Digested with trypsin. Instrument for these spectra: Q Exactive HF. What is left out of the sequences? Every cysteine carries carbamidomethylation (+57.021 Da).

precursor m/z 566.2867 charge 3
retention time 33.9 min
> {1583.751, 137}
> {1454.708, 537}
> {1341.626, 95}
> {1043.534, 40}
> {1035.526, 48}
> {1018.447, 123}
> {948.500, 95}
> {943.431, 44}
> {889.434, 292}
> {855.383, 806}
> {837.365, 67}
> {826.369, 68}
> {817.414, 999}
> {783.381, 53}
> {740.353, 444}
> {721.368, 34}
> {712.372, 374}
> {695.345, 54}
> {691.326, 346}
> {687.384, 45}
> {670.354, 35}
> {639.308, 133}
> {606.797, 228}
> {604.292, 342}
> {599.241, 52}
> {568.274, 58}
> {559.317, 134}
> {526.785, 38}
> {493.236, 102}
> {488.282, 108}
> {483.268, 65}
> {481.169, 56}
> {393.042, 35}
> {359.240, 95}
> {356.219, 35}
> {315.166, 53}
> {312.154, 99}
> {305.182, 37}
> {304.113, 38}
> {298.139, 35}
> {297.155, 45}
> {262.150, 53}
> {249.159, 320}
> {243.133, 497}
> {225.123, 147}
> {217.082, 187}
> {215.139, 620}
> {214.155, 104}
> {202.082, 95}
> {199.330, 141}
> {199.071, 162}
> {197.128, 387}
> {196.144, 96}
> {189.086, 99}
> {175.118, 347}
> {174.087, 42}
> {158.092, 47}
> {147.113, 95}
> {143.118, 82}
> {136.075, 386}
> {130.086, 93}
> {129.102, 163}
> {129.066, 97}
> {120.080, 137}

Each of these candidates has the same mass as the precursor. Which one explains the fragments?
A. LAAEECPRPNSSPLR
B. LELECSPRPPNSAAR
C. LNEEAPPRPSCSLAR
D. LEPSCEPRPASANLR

Choice B, LELECSPRPPNSAAR. b and y ions matched to peaks: 3 for A, 11 for B, 4 for C and 4 for D.

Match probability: 99%
Peak annotations:
* 158.092 = y1-NH3
* 175.118 = y1
* 215.139 = a2
* 225.123 = b2-H2O
* 243.133 = b2
* 356.219 = b3
* 483.268 = y9 2+
* 493.236 = b8 2+
* 526.785 = y10 2+
* 606.797 = y11 2+
* 695.345 = y7-NH3
* 712.372 = y7
* 783.381 = y14-H2O 2+
* 948.500 = y9-NH3
* 1035.526 = y10-NH3
* 1341.626 = y12
* 1454.708 = y13
* 1583.751 = y14
Probably mixed in: QLSDQAEALR/2 at m/z 565.79, with y3 359.240, y4 488.282, y5 559.317, y8 889.434